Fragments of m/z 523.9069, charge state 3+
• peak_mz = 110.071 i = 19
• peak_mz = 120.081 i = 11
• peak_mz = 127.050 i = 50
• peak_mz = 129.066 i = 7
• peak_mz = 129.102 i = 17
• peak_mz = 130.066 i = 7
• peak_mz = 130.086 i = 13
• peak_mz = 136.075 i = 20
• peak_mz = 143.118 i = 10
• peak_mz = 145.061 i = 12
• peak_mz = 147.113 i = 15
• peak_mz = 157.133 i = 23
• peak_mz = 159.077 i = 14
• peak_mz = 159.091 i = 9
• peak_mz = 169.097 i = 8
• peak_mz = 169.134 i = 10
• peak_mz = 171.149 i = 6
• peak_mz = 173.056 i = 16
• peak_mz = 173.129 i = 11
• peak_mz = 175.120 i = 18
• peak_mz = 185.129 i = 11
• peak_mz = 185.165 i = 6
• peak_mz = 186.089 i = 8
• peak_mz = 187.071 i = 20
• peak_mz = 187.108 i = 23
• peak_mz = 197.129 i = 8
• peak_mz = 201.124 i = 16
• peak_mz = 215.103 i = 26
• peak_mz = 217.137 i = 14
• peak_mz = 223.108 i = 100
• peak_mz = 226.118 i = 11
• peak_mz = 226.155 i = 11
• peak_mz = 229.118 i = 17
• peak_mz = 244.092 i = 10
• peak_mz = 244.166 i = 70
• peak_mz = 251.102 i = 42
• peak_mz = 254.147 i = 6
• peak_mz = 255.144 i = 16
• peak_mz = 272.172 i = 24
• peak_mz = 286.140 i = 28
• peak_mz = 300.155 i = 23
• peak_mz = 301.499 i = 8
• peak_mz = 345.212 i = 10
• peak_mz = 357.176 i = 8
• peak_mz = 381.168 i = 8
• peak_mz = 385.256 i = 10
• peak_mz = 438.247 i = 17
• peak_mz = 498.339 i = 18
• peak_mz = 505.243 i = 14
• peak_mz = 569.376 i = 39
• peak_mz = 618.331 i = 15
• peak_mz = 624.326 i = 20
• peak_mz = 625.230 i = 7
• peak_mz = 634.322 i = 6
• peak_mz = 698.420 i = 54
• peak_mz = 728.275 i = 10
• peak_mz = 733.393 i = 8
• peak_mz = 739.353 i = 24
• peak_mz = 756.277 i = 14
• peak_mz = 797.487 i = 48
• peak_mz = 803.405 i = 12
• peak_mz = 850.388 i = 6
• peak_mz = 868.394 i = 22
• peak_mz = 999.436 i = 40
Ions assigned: {"y1 +K": 147.113, "y2 +P": 244.166, "y4 +GH": 438.247, "y5 +W": 624.326, "y6 +D": 739.353, "y7 +E": 868.394, "y8 +M": 999.436, "b2 +GD": 173.056, "y1-H2O": 129.102, "y1-NH3": 130.086, "y2-H2O": 226.155, "y7-H2O": 850.388, "a2": 145.061, "internal VDA": 286.140, "internal DAI": 300.155, "internal WGH": 381.168, "imm(H)": 110.071, "imm(W)": 159.091}
Putative peptide: GDVDAIMEDWGHPK (confident)
Mods: none
Molecular formula: C68H100N18O23S
Calculated monoisotopic mass: 1568.6929 Da
Precursor error: +3.8 ppm
Explained intensity: 31%
Bond coverage: 8 of 13
Order taken from the database: G1-D2, V3-I6, G11-H12
Probably mixed in: SYVEALLPR, charge 2, m/z 524.30; its peaks: y1 175.120, b2 251.102, y2 272.172, y3 385.256, y4 498.339, y5 569.376, y6 698.420, y7 797.487

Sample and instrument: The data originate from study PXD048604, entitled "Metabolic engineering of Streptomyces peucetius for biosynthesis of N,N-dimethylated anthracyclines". The sample was taken from Streptomyces peucetius subsp. caesius. Proteolytic enzyme: trypsin. MS instrument: Q Exactive HF | fragmentation: HCD.